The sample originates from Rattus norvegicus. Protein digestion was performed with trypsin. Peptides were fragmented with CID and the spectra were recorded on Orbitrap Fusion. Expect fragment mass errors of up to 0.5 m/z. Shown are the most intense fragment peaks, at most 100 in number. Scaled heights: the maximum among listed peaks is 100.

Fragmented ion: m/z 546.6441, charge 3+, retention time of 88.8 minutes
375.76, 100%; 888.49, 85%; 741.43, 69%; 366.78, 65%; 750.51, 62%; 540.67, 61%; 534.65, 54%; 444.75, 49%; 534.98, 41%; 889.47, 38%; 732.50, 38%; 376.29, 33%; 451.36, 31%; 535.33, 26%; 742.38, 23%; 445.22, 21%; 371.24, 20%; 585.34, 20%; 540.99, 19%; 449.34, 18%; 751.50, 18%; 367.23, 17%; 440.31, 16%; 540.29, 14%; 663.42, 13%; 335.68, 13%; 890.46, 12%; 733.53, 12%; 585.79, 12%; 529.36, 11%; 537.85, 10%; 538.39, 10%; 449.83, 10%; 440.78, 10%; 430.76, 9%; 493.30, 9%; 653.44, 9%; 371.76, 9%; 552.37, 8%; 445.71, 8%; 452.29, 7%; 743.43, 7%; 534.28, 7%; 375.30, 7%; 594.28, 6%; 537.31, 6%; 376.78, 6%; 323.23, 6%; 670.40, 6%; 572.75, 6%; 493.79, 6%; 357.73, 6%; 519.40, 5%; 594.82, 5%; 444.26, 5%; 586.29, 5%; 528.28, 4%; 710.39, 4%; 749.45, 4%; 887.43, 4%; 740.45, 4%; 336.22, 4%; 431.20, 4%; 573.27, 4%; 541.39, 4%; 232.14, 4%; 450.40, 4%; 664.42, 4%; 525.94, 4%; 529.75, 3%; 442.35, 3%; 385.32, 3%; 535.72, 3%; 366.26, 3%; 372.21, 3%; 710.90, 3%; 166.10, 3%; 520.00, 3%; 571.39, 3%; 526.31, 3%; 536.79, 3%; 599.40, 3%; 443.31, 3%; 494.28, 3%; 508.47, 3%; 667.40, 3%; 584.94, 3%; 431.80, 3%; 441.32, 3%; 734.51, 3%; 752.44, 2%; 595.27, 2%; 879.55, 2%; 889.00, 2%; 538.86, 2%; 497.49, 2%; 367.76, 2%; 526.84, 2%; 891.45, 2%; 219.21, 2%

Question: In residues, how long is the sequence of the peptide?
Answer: Number of residues: 9.

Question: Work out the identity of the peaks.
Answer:
451.36,y1
552.37,y2
653.44,y3
750.51,y4
375.76,y4²⁺
449.34,y5²⁺
599.40,b2
670.40,b3
741.43,b4
371.24,b4²⁺
888.49,b5
444.75,b5²⁺
493.30,b6²⁺
440.31,y5-H2O²⁺
534.98,b7-H2O²⁺
571.39,a2
540.67,p-H2O³⁺
742.38,b4 isotope
751.50,y4 isotope

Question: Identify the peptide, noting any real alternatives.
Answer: (itraq8)-M(ox)FAAFPTTK(itraq8) (firm, 99%)

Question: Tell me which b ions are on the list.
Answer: b2, b3, b4, b5 and b6.

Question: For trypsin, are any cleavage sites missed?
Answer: No.

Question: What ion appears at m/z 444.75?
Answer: For m/z 444.75, the assignment is b5²⁺: the first 5 residues (MFAAF), charge 2+.

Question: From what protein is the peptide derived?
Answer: Hemoglobin subunit alpha-1/2 (Hba1, P01946), residues 33 to 41; the same sequence is also encoded elsewhere (other genes: 5).